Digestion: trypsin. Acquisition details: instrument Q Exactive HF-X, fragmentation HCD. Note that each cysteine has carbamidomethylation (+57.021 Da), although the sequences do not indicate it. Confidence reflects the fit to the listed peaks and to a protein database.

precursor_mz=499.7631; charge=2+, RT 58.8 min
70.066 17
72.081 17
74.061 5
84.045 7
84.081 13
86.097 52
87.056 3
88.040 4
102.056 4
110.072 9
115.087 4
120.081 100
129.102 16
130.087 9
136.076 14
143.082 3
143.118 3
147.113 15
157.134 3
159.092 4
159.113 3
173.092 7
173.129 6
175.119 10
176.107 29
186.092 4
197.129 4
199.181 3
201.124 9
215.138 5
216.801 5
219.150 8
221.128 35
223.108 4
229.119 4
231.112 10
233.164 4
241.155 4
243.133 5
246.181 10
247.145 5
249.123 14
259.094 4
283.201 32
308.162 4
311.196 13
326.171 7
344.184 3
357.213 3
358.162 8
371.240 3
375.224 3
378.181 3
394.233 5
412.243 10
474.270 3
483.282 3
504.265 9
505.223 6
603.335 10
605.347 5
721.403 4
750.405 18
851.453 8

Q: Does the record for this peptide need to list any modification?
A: No modifications to list.

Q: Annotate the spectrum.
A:
72.081	imm. V
74.061	imm. T
84.045	imm. E-H2O
84.081	imm. K-NH3
102.056	imm. E
120.081	imm. F
129.102	y1-H2O
130.087	y1-NH3
147.113	y1
201.124	int(VE-CO)
219.150	int(FV-CO)
221.128	a2
229.119	int(VE)
231.112	b2-H2O
246.181	y2
247.145	int(FV)
249.123	b2
259.094	int(EE)
357.213	y3-H2O
358.162	int(VEE)
375.224	y3
378.181	b3-H2O
504.265	y4
603.335	y5
750.405	y6
851.453	y7

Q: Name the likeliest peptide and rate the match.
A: FTFVEEVK
Estimated confidence: 0.99

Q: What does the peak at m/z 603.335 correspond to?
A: Identity of m/z 603.335: y5 - the last 5 residues (VEEVK), charge 1+.

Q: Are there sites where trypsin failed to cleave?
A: It has none.

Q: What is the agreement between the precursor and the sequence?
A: We calculate m/z 499.7633, so the error is -0.4 ppm.